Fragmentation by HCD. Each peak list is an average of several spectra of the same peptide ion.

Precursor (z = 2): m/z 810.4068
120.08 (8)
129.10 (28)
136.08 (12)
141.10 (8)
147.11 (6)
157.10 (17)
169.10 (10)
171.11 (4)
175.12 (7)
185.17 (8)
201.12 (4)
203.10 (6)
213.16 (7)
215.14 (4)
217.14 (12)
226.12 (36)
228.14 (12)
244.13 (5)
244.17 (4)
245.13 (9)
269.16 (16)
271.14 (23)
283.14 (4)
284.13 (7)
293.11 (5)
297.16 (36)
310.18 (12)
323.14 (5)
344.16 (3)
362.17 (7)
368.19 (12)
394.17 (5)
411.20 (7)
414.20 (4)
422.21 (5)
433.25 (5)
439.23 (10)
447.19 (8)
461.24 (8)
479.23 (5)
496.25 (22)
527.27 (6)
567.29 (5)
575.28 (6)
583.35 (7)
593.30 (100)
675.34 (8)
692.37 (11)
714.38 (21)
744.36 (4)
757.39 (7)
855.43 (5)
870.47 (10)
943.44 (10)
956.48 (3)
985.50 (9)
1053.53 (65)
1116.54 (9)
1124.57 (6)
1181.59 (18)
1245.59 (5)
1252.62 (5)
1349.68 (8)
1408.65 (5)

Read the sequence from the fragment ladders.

The 2+ precursor ion, m/z 810.4068, has neutral mass 1618.799 Da.

The y series is read from the C-terminus and starts from water plus a proton (19.018):
y1 147.11: +128.09 = K
y2 310.18: +163.07 = Y
y 593.30: +283.12 = tentatively P + W, order unknown
y 692.37: +99.07 = V
y 855.43: +163.06 = Y
y 956.48: +101.05 = T
y 1053.53: +97.05 = P
y 1252.62: +199.09 = tentatively A + Q, order unknown
y 1349.68: +97.06 = P
From the end of the y ladder to the whole peptide (MH+): 270.13 = tentatively N + R, order unknown

Reading the b ions from the N-terminus, with a proton (1.007) as the start:
b 157.10: +156.09 = tentatively R, or G + V, order unknown
b 271.14: +114.04 = N
b 368.19: +97.05 = P
b 439.23: +71.04 = A
b 496.25: +57.02 = G
b 567.29: +71.04 = A

Together the steps give (156.09 Da)NPAGAPTYV(283.12 Da)YK, with each open stretch written as its mass.

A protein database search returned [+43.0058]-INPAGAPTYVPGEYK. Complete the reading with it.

[+43.0058]-I weighs 156.090, for the gap of 156.09.
PGE weighs 283.117, for the gap of 283.12.
The peptide's calculated mass is 1618.799 Da.

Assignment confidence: 0.99
What each peak is: 593.30 = y5, 1053.53 = y9, 226.12 = int. PAG, 297.16 = int. PAGA, 129.10 = a1, 271.14 = b2, 496.25 = b5, 157.10 = b1, 136.08 = immonium Y, 368.19 = b3, 310.18 = y2, 692.37 = y6, 169.10 = int. PA, 439.23 = b4, 675.34 = y13^2+, 141.10 = int. PA-CO, 461.24 = int. PTYV, 447.19 = int. PGEY, 1349.68 = y13, 362.17 = int. PTY, 284.13 = int. PGE, 575.28 = y5-H2O, 147.11 = y1, 527.27 = y9^2+, 293.11 = int. EY, 855.43 = y7, 479.23 = b5-NH3, 567.29 = b6, 1252.62 = y12, 422.21 = b4-NH3, 283.14 = int. NPA, 344.16 = int. PTY-H2O, 956.48 = y8